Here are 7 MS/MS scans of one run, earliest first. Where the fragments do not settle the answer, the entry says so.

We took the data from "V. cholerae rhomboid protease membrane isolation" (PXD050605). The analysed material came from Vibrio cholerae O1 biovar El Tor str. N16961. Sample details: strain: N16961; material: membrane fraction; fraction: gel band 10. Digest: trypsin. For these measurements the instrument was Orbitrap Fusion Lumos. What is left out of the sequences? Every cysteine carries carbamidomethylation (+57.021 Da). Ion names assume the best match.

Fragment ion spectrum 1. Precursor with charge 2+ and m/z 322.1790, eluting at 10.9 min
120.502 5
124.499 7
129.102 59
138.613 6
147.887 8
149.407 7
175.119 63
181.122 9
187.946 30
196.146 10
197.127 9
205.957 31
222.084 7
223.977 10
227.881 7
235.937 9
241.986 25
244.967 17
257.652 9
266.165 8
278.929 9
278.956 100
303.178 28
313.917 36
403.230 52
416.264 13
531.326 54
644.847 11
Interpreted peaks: nothing assigned
Call: unassigned

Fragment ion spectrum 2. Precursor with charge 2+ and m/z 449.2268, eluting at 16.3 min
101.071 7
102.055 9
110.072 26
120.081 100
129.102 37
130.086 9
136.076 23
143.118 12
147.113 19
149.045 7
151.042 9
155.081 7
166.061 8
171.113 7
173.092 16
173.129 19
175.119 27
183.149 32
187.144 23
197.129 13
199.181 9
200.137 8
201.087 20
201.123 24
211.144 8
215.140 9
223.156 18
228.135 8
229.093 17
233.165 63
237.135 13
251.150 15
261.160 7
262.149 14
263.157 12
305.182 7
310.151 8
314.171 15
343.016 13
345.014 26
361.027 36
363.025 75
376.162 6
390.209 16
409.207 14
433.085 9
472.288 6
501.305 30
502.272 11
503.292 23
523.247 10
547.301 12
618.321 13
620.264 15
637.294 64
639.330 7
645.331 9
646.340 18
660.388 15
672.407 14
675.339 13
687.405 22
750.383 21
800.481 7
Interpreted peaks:
120.081,immonium F
637.294,y5
233.165,a2
129.102,y1-H2O
750.383,y6
147.113,y1
620.264,y5-NH3
409.207,y3
523.247,y4
130.086,y1-NH3
261.160,b2
376.162,int(NNF)
Call: FINNFDK, probability 85%
Modified residues: none
Molecular formula: C42H60N10O12
Precursor mass error: -0.2 ppm
Backbone bonds with an ion: 5 of 6
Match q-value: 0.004
From protein: Phosphoenolpyruvate carboxykinase (ATP) (pckA, Q9KNK0)
Location: 518-524
Residues whose order the peaks leave open: F5-D6

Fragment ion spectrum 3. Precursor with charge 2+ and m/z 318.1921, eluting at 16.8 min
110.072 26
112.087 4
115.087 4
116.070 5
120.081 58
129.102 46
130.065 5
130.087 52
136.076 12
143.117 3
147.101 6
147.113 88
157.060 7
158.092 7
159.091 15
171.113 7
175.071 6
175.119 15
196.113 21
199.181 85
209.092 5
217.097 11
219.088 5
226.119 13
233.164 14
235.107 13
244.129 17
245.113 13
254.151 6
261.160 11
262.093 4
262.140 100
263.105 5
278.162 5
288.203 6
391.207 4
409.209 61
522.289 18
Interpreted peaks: nothing assigned
Call: unassigned

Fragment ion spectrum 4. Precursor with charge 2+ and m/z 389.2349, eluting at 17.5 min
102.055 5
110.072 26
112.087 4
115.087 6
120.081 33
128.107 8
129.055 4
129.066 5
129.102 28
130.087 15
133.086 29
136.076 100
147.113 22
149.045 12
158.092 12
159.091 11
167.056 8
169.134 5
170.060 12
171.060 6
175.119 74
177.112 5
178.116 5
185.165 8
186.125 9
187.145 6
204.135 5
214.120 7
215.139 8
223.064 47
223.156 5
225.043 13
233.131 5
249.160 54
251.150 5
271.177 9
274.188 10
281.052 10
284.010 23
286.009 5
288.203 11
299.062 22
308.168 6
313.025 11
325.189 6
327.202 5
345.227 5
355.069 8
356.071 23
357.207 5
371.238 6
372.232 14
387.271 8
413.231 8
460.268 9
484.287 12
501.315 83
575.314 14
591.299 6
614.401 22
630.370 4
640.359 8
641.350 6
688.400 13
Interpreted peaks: nothing assigned
Call: no peptide assigned

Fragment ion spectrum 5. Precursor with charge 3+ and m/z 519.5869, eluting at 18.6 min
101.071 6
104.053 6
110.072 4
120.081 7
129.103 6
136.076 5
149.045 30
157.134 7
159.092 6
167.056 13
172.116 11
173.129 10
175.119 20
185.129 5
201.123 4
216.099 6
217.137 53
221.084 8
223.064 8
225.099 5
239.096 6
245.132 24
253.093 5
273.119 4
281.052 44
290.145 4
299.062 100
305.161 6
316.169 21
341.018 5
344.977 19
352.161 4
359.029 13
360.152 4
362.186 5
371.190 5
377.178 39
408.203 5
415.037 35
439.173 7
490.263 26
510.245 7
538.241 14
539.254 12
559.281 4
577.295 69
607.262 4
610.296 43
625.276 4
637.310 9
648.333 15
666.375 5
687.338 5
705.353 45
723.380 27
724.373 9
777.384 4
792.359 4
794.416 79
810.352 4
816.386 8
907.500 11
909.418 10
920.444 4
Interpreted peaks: nothing assigned
Call: none found

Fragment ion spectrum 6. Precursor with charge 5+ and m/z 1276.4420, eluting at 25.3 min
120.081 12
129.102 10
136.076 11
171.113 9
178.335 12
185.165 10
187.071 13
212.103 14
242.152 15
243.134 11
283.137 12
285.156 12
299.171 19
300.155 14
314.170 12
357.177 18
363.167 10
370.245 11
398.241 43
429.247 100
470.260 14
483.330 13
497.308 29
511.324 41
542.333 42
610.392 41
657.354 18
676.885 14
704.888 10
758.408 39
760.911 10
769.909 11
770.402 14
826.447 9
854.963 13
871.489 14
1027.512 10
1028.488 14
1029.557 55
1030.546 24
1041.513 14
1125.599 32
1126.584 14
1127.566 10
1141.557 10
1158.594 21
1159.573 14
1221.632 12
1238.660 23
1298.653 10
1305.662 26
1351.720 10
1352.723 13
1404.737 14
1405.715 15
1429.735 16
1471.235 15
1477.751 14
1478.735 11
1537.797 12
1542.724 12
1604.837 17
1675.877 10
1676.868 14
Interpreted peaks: nothing assigned
Call: unidentified

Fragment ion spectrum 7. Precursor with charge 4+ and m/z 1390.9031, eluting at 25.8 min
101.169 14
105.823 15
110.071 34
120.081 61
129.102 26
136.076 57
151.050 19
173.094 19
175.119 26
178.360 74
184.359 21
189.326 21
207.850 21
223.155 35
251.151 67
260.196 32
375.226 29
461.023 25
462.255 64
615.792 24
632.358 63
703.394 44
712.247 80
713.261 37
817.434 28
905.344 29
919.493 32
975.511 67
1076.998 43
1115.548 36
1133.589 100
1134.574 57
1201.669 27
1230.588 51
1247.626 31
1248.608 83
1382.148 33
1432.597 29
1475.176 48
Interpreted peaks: nothing assigned
Call: no confident match